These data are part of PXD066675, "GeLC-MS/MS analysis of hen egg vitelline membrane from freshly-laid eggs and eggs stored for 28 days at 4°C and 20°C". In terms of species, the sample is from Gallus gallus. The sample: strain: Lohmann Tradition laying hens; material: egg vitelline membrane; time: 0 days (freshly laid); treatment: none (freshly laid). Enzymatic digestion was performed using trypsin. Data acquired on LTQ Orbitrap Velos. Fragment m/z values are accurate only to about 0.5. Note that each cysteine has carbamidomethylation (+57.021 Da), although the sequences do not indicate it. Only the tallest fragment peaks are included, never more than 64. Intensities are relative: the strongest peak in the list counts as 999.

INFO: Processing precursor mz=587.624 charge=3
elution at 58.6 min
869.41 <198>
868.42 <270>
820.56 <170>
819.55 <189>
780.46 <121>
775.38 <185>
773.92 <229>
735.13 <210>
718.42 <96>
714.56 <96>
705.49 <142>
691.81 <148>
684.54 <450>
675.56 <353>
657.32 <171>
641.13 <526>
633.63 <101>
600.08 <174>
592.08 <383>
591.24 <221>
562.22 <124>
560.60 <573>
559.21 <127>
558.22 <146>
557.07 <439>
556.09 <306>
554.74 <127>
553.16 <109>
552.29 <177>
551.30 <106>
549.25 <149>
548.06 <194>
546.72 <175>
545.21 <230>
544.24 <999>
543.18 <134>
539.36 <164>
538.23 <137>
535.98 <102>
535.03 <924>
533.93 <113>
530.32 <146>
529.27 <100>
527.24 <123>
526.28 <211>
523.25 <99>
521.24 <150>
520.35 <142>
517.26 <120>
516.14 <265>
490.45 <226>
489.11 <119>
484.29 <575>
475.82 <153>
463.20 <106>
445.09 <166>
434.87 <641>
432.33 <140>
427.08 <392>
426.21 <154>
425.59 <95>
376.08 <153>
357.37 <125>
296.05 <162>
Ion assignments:
m/z 543.18: y4+
m/z 657.32: y6+
m/z 868.42: y8+
m/z 434.87: y8++
m/z 484.29: y9++
m/z 535.03: y10++
m/z 591.24: y11++
m/z 641.13: y12++
m/z 684.54: y13++
m/z 735.13: y14++
m/z 463.20: b4-H2O+
m/z 562.22: b5-H2O+
Candidate peptides:
* EYTSVITVPNGGH(ox)WGK	40%
* EYTSVITVPNGGHW(ox)GK	30%